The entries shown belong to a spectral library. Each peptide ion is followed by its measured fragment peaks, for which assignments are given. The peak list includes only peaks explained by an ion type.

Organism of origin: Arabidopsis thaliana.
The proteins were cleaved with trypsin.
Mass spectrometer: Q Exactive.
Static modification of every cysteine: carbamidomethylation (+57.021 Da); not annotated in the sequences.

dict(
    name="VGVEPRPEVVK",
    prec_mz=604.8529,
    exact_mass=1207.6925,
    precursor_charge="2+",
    mz=[84.045,84.081,102.056,129.102,130.086,147.113,157.097,246.181,256.164,555.318,579.326,824.497,864.457,935.538,936.520,953.542,963.526,1034.598,1062.598,1109.624],
    intensity=[124,999,113,961,514,626,168,188,78,70,88,382,436,153,37,59,348,228,88,197],
    label=["E-H2O immonium","K-NH3 immonium","E immonium","a2","y1-NH3","y1","b2","y2","b3","y10++","int(PRPEV)","y7","b8","y8-H2O","y8-NH3","y8","b9","y9-H2O","b10","y10"]
)
Assignment confidence: confident